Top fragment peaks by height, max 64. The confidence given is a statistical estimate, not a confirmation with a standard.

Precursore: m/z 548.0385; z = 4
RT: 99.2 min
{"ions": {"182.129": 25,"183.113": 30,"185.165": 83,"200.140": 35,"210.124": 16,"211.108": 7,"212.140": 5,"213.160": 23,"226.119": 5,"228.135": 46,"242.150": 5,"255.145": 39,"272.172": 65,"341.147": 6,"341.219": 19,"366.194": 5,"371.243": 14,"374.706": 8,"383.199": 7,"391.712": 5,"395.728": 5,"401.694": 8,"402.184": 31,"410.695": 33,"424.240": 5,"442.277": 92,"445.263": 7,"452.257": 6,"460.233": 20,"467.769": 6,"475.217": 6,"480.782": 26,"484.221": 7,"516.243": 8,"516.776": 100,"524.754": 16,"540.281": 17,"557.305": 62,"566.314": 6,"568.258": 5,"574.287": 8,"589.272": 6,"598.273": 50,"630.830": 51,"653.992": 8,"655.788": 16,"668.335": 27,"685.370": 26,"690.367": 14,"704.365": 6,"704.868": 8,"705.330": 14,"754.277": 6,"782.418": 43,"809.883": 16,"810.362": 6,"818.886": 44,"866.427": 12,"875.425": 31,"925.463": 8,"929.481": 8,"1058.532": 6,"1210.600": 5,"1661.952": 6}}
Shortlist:
#1 IVQVIGAVVDVEFPQDAVPR + a calcium ion in place of two protons (+37.947 Da) (site open), fairly high
Fragment assignments:
- 185.165: a2
- 200.140: int. VQ-CO
- 213.160: b2
- 226.119: int. PQ
- 228.135: int. VQ
- 242.150: int. IGA
- 255.145: y2-NH3
- 272.172: y2
- 341.147: int. PQD
- 341.219: b3
- 371.243: y3
- 383.199: y7-NH3 2+
- 391.712: y7 2+
- 442.277: y4
- 540.281: y5-NH3
- 557.305: y5
- 655.788: y11 2+
- 668.335: y6-NH3
- 685.370: y6
- 705.330: y12 2+
- 782.418: y7
- 809.883: y15-H2O 2+
- 818.886: y15 2+
- 866.427: y16-H2O 2+
- 875.425: y16 2+
- 929.481: y8
- 1058.532: y9

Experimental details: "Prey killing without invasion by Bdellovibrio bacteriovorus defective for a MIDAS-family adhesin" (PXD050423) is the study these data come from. Experimental condition: organism: Escherichia coli prey with Bdellovibrio bacteriovorus predator; strain: B. bacteriovorus HD100 Δbd0875 on E. coli S17-1; material: empty bdelloplasts enriched by Percoll gradient; genotype: predator deletion of bd0875 (MIDAS adhesin). Enzyme used for proteolysis: trypsin. Fragmentation was carried out by HCD, with Q Exactive as the instrument.